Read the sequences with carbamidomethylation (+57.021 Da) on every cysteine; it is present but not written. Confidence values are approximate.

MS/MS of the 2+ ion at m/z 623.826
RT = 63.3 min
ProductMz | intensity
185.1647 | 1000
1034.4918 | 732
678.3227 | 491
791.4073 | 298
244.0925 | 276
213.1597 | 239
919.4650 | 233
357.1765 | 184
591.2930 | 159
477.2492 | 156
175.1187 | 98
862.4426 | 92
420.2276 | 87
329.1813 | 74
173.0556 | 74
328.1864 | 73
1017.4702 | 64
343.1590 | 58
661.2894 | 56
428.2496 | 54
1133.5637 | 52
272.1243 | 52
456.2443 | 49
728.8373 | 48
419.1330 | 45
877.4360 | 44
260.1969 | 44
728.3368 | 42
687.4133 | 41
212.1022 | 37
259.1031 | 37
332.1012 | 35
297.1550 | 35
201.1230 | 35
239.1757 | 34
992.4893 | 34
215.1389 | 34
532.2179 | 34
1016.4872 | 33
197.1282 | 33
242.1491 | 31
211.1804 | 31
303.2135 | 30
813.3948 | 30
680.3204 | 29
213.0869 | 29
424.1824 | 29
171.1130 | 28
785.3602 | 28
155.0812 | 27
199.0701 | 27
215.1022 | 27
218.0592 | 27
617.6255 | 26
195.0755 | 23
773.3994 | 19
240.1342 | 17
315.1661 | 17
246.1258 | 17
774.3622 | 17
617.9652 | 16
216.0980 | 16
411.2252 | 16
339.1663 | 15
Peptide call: LVDGAISNGCLK
Assignment confidence: 99%
Alternative assignments: none in contention
Modifications: only the fixed ones; Formula: C52H91N15O18S; Monoisotopic mass: 1245.6387 Da; Explained intensity: 83%; Cleavages seen: 10 of 11; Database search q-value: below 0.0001; Taxon: Ruegeria pomeroyi; Observed mass: 1245.637 Da; Order not shown by the fragments: L11-K12
Peak assignments:
DG internal	173.0556
a2	185.1647
IS internal	201.1230
b2	213.1597
VD internal	215.1022
GC internal	218.0592
GAI internal	242.1491
DGA internal	244.0925
SNG internal	259.1031
y2	260.1969
VDG internal	272.1243
ISN-H2O internal	297.1550
ISN internal	315.1661
b3	328.1864
GAIS internal	329.1813
NGC internal	332.1012
VDGA internal	343.1590
DGAI internal	357.1765
SNGC internal	419.1330
y3	420.2276
a5	428.2496
b5	456.2443
y4	477.2492
y5	591.2930
y6	678.3227
y7-H2O	773.3994
y7	791.4073
y8	862.4426
y9	919.4650
y10-H2O	1016.4872
y10-NH3	1017.4702
y10	1034.4918
y11	1133.5637

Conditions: Organisms in this study: Alteromonas macleodii and Ruegeria pomeroyi DSS-3. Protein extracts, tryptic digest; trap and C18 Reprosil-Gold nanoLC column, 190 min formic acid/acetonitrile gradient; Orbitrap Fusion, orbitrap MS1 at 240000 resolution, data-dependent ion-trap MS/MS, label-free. Proteins were subjected to digestion with trypsin. The mass spectrometer used for acquisition was Orbitrap Fusion.